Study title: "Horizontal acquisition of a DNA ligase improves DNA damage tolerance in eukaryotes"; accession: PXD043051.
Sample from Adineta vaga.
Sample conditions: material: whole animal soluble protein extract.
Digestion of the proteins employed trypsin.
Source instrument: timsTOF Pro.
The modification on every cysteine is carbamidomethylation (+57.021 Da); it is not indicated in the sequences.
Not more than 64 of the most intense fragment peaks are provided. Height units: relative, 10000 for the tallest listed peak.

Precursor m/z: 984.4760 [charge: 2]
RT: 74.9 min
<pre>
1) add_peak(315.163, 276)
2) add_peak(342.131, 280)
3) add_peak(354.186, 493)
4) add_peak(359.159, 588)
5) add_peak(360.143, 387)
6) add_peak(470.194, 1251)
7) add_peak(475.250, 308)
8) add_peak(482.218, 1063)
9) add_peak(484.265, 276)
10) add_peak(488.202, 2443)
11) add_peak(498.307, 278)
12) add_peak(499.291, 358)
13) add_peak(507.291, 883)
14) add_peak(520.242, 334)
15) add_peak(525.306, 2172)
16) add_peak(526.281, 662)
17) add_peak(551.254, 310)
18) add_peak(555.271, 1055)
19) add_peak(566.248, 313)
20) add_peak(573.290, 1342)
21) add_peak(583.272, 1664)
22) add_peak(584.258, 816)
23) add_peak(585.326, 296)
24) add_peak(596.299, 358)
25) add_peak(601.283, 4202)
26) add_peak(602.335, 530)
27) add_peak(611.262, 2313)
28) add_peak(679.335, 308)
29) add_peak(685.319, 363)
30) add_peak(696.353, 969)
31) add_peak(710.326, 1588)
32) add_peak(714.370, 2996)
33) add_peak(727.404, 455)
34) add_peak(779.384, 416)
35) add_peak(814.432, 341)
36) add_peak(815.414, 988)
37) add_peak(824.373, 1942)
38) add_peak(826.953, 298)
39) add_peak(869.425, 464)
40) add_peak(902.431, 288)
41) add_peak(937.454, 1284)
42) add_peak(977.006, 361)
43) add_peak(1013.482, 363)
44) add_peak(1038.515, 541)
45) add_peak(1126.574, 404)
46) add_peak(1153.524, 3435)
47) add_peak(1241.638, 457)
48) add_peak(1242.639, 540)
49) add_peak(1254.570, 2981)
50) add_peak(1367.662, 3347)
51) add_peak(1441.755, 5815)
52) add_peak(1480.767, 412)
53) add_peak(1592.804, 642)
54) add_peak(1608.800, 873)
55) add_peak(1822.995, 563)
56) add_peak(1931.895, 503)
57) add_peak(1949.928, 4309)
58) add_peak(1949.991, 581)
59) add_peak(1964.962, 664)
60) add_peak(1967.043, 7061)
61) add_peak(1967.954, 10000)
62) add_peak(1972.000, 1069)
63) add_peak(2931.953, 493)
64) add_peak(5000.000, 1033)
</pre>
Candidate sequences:
1. ETEQILTDTLNVECFR - very strong
Calculated monoisotopic mass: 1966.9306 Da
Precursor mass error: +3.5 ppm
Intensity explained: 46%
Bonds covered: 12 of 15
From protein: Eukaryotic translation initiation factor 6 (EIF6, A0A815UCB1)
Residues: 124-139
Measured neutral mass: 1966.937 Da
Residues the ladder does not order: E1-T2, C14-R16
Ions assigned: b3-H2O (342.131), TEQ internal (359.159), b3 (360.143), b4-H2O (470.194), y3 (482.218), b4 (488.202), a5 (573.290), b5-H2O (583.272), b5-NH3 (584.258), b5 (601.283), y4 (611.262), b6-H2O (696.353), y5 (710.326), b6 (714.370), b7 (815.414), y6 (824.373), y14^2 (869.425), y7 (937.454), b9-H2O (1013.482), y8 (1038.515), b10-H2O (1126.574), y9 (1153.524), y10 (1254.570), y11 (1367.662), y12 (1480.767), y13 (1608.800)